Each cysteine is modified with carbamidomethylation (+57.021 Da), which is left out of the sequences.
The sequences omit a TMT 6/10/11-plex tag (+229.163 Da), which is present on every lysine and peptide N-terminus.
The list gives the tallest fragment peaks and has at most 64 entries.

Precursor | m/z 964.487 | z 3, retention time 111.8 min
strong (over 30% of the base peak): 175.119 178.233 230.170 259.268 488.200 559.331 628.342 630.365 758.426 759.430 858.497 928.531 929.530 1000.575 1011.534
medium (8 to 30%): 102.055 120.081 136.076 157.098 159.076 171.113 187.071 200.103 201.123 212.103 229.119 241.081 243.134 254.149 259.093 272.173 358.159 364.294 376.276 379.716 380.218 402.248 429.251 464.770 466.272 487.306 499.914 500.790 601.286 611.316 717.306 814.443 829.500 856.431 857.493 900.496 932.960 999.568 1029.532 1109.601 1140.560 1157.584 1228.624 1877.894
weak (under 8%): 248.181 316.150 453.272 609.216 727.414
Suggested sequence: ESIAQVAAISAADEEVGSLVAEAM(ox)ER
Confidence: 90%
Formula: C118[13C]4H204N31[15N]O46S; Matched intensity: 22%; Bond coverage: 7 of 25; Protein: 60 kDa chaperonin (G8IFP3)
Annotated peaks: 102.055 immonium E, 175.119 y1, 230.170 cleaved tag, 559.331 b3, 630.365 b4, 758.426 b5, 829.500 a6, 857.493 b6, 928.531 b7, 999.568 b8

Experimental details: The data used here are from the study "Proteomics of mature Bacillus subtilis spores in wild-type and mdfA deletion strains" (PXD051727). The biological material was derived from Bacillus subtilis PY79. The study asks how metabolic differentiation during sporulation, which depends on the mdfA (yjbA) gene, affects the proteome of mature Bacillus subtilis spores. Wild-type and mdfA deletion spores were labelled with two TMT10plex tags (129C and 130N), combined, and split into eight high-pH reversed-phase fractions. Conditions of this sample: strain: PY79; material: mature spores; extract: high pH reversed-phase peptide fraction; fraction: 1. The proteins were cleaved with trypsin. The mass spectrometer used for acquisition was Orbitrap Fusion.